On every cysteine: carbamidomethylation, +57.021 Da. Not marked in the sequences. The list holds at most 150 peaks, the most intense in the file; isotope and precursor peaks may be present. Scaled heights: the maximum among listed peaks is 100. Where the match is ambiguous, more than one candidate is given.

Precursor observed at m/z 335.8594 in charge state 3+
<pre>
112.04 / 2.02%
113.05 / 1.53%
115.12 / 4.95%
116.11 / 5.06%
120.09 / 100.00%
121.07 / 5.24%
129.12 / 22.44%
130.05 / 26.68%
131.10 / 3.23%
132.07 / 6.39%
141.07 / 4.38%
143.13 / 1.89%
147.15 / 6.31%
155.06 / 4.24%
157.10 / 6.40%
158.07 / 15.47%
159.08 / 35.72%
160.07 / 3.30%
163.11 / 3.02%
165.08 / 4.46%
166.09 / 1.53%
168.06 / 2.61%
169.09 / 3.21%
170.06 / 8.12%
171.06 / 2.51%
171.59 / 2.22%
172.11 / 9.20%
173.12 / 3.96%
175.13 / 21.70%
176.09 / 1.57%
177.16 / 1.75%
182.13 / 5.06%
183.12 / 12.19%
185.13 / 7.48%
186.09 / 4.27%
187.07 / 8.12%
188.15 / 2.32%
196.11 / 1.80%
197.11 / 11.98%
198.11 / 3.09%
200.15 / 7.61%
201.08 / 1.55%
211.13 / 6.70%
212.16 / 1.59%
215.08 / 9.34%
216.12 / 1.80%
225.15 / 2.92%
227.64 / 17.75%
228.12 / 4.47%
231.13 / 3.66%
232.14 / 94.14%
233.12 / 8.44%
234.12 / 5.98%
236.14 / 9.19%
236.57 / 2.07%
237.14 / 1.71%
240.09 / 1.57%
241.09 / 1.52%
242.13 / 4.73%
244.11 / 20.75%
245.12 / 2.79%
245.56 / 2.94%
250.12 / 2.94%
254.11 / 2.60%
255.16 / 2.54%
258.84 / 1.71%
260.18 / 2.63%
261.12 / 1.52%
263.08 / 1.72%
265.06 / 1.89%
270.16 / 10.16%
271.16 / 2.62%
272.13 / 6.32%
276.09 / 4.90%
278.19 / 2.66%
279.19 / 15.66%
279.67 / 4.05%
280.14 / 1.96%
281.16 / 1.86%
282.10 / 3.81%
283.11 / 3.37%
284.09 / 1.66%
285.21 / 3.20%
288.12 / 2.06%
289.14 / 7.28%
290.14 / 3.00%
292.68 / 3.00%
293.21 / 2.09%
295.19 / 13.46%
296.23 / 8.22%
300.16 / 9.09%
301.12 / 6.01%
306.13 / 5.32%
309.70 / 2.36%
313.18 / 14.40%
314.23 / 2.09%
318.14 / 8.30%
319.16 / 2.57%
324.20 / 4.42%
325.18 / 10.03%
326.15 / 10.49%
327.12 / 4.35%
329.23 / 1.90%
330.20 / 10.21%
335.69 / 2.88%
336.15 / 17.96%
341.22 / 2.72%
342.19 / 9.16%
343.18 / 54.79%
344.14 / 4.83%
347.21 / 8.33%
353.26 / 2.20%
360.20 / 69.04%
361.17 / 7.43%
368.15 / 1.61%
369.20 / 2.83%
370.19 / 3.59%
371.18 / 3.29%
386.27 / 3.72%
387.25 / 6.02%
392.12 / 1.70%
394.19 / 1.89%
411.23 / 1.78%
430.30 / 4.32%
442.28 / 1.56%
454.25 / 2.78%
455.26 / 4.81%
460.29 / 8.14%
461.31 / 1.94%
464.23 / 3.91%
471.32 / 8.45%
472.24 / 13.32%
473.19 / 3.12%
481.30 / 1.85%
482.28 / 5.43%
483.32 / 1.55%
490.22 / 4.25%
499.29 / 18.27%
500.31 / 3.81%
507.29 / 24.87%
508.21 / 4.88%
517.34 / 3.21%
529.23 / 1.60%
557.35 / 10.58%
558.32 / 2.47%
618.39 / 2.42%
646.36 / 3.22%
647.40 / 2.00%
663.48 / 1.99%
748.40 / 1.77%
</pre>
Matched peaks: 175.13 y1 +R, 232.14 y2 +G, 360.20 y3 +Q, 507.29 y4 +F, 347.21 y5(2+) +W, 200.15 b2 +KA, 313.18 b3 +L, 499.29 b4 +W, 646.36 b5 +F, 158.07 y1-17, 215.08 y2-17, 342.19 y3-18, 343.18 y3-17, 183.12 b2-17, 295.19 b3-18, 172.11 a2, 285.21 a3, 330.20 prec-18(3+), 120.09 immonium F, 159.08 immonium W, 361.17 y3+i, 500.31 b4+i, 508.21 y4+i
Matches:
1) KALWFQGR, confident
Theoretical neutral mass: 1004.5556 Da
Mass error: +0.8 ppm
Backbone bonds with an ion: 6 of 7
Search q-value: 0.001
From protein: Matrin-3 (MATR3, P43243)
Protein positions: 555-562
Neutral mass: 1004.556 Da
Order taken from the database: K1-A2

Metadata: Taxon: Homo sapiens. Digestion enzyme: trypsin. Recorded with HCD fragmentation (instrument: Orbitrap Fusion Lumos). Low-resolution MS/MS; allow 0.5 m/z on fragment masses.